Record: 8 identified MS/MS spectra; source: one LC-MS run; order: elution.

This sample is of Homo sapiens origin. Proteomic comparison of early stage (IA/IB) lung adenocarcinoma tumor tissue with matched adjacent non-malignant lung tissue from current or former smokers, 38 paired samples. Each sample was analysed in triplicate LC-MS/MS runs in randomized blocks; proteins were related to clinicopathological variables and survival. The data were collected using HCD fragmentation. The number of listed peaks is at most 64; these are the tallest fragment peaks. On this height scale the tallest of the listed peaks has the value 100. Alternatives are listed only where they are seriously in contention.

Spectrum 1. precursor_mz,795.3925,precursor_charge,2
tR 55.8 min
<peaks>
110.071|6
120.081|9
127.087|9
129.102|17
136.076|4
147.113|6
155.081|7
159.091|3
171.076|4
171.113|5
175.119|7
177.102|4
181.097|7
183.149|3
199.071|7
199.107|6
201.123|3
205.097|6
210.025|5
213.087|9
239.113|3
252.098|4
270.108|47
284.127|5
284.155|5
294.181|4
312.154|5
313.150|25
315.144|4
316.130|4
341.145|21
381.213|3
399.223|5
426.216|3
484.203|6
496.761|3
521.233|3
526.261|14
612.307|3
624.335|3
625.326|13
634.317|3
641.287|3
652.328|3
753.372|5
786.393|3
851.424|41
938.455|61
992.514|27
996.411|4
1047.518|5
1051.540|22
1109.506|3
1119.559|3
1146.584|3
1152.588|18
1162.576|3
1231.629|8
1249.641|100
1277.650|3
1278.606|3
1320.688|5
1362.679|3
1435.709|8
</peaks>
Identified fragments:
175.119: y1 +R
526.261: y4 +TSY
641.287: y5 +N[Deamidated]
851.424: y7 +PL
426.216: y7++
938.455: y8 +S
1051.540: y9 +I
1152.588: y10 +T
1249.641: y11 +P
625.326: y11++
1320.688: y12 +A
1435.709: y13 +D
155.081: b2 +GP
270.108: b3 +D
341.145: b4 +A
652.328: b7 +PTI
1231.629: y11-H2O
252.098: b3-H2O
521.233: b6-H2O
634.317: b7-H2O
127.087: a2
313.150: a4
624.335: a7
786.393: precursor-H2O++
171.113: int PT-CO
181.097: int PT-H2O
199.107: int PT
201.123: int IS
213.087: int PD
399.223: int PTIS
136.076: imm Y
Possible identities:
1. GPDAPTISPLN[Deamidated]TSYR [99%]

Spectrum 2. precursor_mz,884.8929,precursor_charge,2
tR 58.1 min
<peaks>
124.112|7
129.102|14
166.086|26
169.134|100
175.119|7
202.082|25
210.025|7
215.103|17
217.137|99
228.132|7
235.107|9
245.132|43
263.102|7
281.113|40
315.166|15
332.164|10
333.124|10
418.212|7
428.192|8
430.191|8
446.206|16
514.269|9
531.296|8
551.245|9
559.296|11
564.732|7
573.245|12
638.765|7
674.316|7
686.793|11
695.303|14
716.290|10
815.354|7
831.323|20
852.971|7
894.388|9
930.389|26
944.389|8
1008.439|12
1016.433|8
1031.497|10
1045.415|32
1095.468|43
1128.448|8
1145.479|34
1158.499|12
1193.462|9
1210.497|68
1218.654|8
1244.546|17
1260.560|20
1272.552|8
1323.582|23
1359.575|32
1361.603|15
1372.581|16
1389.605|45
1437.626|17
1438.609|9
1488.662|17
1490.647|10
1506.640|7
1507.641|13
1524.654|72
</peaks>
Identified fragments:
166.086: y1 +F
281.113: y2 +D
894.388: y7
1008.439: y8 +N
1095.468: y9 +S
1210.497: y10 +D
1323.582: y11 +L
1437.626: y12 +N
1524.654: y13 +S
245.132: b2 +LM
332.164: b3 +S
446.206: b4 +N
559.296: b5 +L
674.316: b6 +D
1031.497: b9 +SNR
1260.560: b11 +DN
1389.605: b12 +E
695.303: b12++
1488.662: b13 +V
263.102: y2-H2O
1193.462: y10-NH3
1506.640: y13-H2O
1507.641: y13-NH3
428.192: b4-H2O
1372.581: b12-NH3
686.793: b12-NH3++
217.137: a2
418.212: a4
531.296: a5
1361.603: a12
202.082: int SN
215.103: int VD
228.132: int NL
315.166: int SNL
333.124: int MSN
430.191: int SNLD
Possible identities:
1. LMSNLDSNRDNEVDF [99%]

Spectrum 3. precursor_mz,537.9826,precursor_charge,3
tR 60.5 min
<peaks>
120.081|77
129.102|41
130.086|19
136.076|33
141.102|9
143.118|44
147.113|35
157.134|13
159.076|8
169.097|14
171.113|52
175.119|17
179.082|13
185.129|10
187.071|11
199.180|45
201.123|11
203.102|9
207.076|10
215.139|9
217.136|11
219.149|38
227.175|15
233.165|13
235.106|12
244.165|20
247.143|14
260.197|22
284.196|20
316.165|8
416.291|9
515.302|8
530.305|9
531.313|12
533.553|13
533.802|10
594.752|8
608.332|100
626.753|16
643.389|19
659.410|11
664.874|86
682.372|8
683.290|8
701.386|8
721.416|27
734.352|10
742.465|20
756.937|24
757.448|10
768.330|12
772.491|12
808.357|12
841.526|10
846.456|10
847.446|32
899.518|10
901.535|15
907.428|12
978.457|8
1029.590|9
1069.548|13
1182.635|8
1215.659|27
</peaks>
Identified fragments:
147.113: y1 +K
260.197: y2 +I
416.291: y4 +GV
531.313: y5 +D
659.410: y6 +K
772.491: y7 +L
901.535: y8 +E
1029.590: y9 +Q
515.302: y9++
1215.659: y11 +GE
608.332: y11++
664.874: y12++ +I
721.416: y13++ +I
756.937: y14++ +A
171.113: b2 +VA
284.196: b3 +I
129.102: y1-H2O
130.086: y1-NH3
143.118: a2
157.134: int AI-CO
159.076: int GE-CO
185.129: int AI
187.071: int GE
199.180: int II-CO
227.175: int II
Possible identities:
1. VAIIGEQELKDGVIK [99%]

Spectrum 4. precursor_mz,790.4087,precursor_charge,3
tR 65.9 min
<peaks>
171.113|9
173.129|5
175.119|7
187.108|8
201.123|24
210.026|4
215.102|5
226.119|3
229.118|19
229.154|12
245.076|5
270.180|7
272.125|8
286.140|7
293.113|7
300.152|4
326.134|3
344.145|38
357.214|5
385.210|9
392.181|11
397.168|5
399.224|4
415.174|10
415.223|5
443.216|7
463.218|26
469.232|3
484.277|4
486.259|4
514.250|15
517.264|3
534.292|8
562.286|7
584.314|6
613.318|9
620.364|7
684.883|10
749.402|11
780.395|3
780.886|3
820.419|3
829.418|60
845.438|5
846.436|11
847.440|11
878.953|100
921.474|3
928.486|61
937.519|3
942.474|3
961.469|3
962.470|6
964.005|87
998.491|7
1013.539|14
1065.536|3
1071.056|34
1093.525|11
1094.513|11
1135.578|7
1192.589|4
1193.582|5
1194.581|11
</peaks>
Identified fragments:
175.119: y1 +R
584.314: y6
620.364: y12++
684.883: y13++ +E
749.402: y14++ +E
829.418: y15++ +C[Carbamidomethyl]
878.953: y16++ +V
928.486: y17++ +V
964.005: y18++ +A
1013.539: y19++ +V
1071.056: y20++ +D
1135.578: y21++ +E
229.118: b2 +VE
344.145: b3 +D
443.216: b4 +V
514.250: b5 +A
613.318: b6 +V
937.519: y9-NH3
820.419: y15-H2O++
326.134: b3-H2O
201.123: a2
486.259: a5
171.113: int VA
187.108: int DV-CO
215.102: int DV
226.119: int PGA
245.076: int ED
270.180: int VAV
286.140: int DVA
385.210: int DVAV
Possible identities:
1. VEDVAVVC[Carbamidomethyl]EETALITRPGAPSR [99%]

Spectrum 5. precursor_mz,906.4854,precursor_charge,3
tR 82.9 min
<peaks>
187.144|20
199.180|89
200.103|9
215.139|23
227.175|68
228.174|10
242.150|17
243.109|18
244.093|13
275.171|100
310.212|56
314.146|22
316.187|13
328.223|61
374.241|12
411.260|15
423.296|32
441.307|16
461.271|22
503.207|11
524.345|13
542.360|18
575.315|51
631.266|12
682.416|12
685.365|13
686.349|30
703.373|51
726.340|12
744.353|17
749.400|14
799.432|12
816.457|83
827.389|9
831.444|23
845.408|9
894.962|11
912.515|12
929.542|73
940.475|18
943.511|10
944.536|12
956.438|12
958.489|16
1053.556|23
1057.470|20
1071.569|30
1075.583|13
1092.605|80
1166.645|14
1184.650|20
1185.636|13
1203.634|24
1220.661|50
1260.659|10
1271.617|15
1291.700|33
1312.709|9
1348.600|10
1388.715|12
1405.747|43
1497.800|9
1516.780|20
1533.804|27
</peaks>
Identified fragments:
275.171: y2 +KQ
374.241: y3 +V
461.271: y4 +S
575.315: y5 +N
703.373: y6 +Q
816.457: y7 +L
929.542: y8 +L
1092.605: y9 +Y
1220.661: y10 +Q
1291.700: y11 +A
1405.747: y12 +N
1533.804: y13 +Q
227.175: b2 +II
328.223: b3 +T
441.307: b4 +I
542.360: b5 +T
943.511: b9
1071.569: b10 +Q
1184.650: b11 +I
1312.709: b12 +Q
1497.800: b14 +NA
685.365: y6-H2O
686.349: y6-NH3
799.432: y7-NH3
912.515: y8-NH3
1075.583: y9-NH3
1203.634: y10-NH3
1388.715: y12-NH3
1516.780: y13-NH3
310.212: b3-H2O
423.296: b4-H2O
524.345: b5-H2O
682.416: b7-H2O
1053.556: b10-H2O
1166.645: b11-H2O
199.180: a2
187.144: int IT-CO
200.103: int AQ
215.139: int IT
242.150: int QI
243.109: int QN
244.093: int QD
314.146: int QNA
316.187: int TIT
Possible identities:
1. IITITGTQDQIQNAQYLLQNSVKQ [99%]

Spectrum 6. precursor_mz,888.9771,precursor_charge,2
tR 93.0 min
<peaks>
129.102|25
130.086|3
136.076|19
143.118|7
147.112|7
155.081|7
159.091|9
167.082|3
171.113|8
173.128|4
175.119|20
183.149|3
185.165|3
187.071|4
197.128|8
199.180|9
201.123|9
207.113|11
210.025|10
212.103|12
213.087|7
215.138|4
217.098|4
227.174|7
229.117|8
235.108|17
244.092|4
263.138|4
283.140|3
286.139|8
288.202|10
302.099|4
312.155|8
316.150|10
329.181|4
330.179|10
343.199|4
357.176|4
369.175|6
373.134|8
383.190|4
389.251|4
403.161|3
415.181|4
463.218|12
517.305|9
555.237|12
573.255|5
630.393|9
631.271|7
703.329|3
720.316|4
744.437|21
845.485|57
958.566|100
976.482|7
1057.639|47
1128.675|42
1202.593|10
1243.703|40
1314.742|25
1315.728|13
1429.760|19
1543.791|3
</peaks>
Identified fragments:
175.119: y1 +R
288.202: y2 +L
389.251: y3 +T
517.305: y4 +Q
630.393: y5 +L
744.437: y6 +N
845.485: y7 +T
958.566: y8 +L
1057.639: y9 +V
1128.675: y10 +A
1243.703: y11 +D
1314.742: y12 +A
1429.760: y13 +D
235.108: b2 +FS
463.218: b4 +LD
720.316: b7 +ADA
217.098: b2-H2O
330.179: b3-H2O
631.271: b6-H2O
207.113: a2
143.118: int AV-CO
171.113: int AV
173.128: int SL-CO
187.071: int DA
197.128: int LT-H2O
201.123: int SL
215.138: int LT
229.117: int LD
286.139: int DAV
302.099: int DAD
316.150: int SLD
329.181: int LTN
343.199: int LQT
357.176: int ADAV
373.134: int DADA
415.181: int LDAD
Possible identities:
1. FSLDADAVLTNLQTLR [99%]

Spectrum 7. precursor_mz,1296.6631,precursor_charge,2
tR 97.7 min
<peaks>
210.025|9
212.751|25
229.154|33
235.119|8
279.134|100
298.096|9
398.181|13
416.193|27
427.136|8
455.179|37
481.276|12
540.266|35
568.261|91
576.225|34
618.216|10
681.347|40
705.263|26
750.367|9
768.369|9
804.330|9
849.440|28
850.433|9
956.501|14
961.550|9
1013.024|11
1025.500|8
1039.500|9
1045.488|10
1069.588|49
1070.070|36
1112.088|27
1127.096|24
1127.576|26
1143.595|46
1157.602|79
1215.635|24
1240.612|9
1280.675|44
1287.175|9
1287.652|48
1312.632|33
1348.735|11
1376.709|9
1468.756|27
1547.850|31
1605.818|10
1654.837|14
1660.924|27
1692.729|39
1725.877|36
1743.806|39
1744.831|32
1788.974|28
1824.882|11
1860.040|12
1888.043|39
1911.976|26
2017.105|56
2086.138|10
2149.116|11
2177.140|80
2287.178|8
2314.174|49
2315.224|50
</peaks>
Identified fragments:
279.134: y2 +PY
416.193: y3 +H
576.225: y4 +C[Carbamidomethyl]
705.263: y5 +E
804.330: y6 +V
1045.488: y8 +LQ
1312.632: y11 +PAV
1468.756: y12 +R
1654.837: y14 +SV
1725.877: y15 +A
1911.976: y17 +SV
956.501: y17++
1013.024: y18++ +L
1069.588: y19++ +I
1127.096: y20++ +D
455.179: b4
568.261: b5 +I
681.347: b6 +L
768.369: b7 +S
1025.500: b10 +VAS
1280.675: b12 +VR
1547.850: b15 +PAV
1660.924: b16 +L
1788.974: b17 +Q
1888.043: b18 +V
2017.105: b19 +E
2177.140: b20 +C[Carbamidomethyl]
2314.174: b21 +H
1157.602: b21++
398.181: y3-H2O
750.367: b7-H2O
849.440: b8-H2O
850.433: b8-NH3
540.266: a5
1287.652: precursor-H2O++
235.119: int HP
298.096: int C[Carbamidomethyl]H
427.136: int EC[Carbamidomethyl]H
Possible identities:
1. [Gln->pyro-Glu]-QIDDILSVASVRPAVLQVEC[Carbamidomethyl]HPY [99%]

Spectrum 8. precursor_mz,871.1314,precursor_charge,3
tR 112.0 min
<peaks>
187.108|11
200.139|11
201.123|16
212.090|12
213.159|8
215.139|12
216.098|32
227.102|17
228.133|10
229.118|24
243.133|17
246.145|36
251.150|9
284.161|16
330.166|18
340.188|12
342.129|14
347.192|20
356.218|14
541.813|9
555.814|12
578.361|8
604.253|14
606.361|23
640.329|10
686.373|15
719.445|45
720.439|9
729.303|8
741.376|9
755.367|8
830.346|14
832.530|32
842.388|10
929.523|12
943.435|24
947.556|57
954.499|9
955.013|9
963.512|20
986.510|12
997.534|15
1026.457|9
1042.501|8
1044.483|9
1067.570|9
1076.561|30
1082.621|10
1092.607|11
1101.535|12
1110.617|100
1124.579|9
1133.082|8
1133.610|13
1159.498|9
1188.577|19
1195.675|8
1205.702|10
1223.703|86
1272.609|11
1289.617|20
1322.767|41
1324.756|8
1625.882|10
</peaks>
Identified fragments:
246.145: y2 +NL
347.192: y3 +T
686.373: y6 +PEI
986.510: y9 +GKD
1101.535: y10 +D
1188.577: y11 +S
1289.617: y12 +T
243.133: b2 +EL
356.218: b3 +L
606.361: b5 +LH
719.445: b6 +L
832.530: b7 +I
947.556: b8 +D
1110.617: b9 +Y
555.814: b9++
1223.703: b10 +L
1322.767: b11 +V
1625.882: b14 +TSD
963.512: b17++ +GKD
1076.561: b19++ +PE
228.133: y2-H2O
229.118: y2-NH3
330.166: y3-NH3
1092.607: b9-H2O
1205.702: b10-H2O
954.499: b17-H2O++
1124.579: b20-NH3++
215.139: a2
578.361: a5
1082.621: a9
201.123: int VT
213.159: int LV
216.098: int TN
227.102: int PE
251.150: int LH
340.188: int PEI
342.129: int DPE
Possible identities:
1. ELLLHLIDYLVTSDGKDPEITNL [98%]